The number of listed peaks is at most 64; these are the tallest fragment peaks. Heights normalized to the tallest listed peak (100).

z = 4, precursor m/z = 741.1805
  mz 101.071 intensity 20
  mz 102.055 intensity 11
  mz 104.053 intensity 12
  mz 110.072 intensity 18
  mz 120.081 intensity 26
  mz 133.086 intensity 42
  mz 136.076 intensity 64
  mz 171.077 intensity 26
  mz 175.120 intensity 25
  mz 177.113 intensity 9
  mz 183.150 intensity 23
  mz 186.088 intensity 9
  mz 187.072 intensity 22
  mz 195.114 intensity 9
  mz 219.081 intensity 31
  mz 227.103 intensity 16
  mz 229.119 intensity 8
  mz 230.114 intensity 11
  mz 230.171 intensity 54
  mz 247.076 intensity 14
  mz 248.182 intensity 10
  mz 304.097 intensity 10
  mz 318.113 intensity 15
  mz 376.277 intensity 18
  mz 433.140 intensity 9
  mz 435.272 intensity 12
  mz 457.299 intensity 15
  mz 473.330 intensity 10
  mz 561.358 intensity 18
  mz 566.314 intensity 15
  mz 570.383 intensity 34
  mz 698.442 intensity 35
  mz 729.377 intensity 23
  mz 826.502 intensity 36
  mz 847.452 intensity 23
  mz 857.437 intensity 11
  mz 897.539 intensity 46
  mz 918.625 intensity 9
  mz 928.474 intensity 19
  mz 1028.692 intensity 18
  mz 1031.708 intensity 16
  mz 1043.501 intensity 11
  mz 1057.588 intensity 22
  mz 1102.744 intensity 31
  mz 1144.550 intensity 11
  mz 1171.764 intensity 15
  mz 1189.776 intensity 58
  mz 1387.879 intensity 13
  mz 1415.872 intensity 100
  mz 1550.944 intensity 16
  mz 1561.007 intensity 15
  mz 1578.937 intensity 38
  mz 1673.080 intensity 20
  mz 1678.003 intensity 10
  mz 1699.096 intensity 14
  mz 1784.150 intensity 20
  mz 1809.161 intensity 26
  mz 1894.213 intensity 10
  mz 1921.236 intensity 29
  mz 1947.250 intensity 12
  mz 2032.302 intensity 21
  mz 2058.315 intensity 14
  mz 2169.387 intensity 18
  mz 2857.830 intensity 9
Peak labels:
561.358	y3
847.452	y6
1057.588	y8
918.625	b4
1031.708	b5
1102.744	b6
1189.776	b7
1415.872	b9
1578.937	b10
1678.003	b11
1171.764	b7-H2O
1387.879	a9
1550.944	a10
101.071	imm. Q
102.055	imm. E
120.081	imm. F
136.076	imm. Y
230.171	whole tag
Sequence: (+229.16)-LK(+229.16)AFLASPEYVNLPINGN(+0.98)GK(+229.16)Q
Estimated confidence: more likely than not
Next best: (+229.16)-LK(+229.16)AFLASPEYVNLPIN(+0.98)GNGK(+229.16)Q (less likely)
Source protein: Glutathione S-transferase P (GSTP1, P09211) | Position in protein: 190-210 | Neutral mass: 2960.693 Da

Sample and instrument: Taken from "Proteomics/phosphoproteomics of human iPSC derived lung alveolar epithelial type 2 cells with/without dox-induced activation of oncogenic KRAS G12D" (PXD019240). Taxon: Homo sapiens. Experimental condition: strain: iPSC line with NKX2-1 GFP and SFTPC tdTomato reporters; material: iPSC-derived alveolar epithelial type 2 cells; genotype: doxycycline-inducible KRAS G12D in AAVS1; extract: whole proteome; tmt mix: doxycycline vs vehicle. Proteins were cut into peptides with trypsin. Instrument | Q Exactive HF-X. Note that fragments of known charge are reported as if singly charged.